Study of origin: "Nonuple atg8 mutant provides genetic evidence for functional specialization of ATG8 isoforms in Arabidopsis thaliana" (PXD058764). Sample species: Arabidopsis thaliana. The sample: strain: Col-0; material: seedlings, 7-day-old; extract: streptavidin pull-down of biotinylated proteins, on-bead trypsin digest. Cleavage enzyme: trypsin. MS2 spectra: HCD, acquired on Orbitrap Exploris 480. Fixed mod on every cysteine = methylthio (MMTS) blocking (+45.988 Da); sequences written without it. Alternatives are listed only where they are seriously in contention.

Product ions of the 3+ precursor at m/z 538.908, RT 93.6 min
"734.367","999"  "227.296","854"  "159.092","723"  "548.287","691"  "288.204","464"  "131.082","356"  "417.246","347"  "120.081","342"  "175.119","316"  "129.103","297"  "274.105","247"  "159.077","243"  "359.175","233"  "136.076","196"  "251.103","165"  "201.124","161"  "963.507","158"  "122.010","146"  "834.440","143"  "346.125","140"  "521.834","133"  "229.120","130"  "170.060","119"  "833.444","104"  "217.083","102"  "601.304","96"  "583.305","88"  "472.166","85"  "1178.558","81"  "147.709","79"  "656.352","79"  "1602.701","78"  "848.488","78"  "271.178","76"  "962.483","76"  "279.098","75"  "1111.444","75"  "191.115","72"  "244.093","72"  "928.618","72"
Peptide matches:
1. SADYSEEVWMEIR 0.99
Modified residues: none
Formula: C70H103N17O25S
Marked peaks: a2 at 131.082, Y immonium at 136.076, b2 at 159.077, W immonium at 159.092, y1 at 175.119, internal-EV-CO at 201.124, internal-SE at 217.083, internal-EV at 229.120, internal-YS at 251.103, y2-NH3 at 271.178, b3 at 274.105, internal-DY at 279.098, y2 at 288.204, internal-SEE at 346.125, y5-NH3²⁺ at 359.175, y3 at 417.246, y4 at 548.287, y5 at 734.367, y6 at 833.444, y7 at 962.483, y9 at 1178.558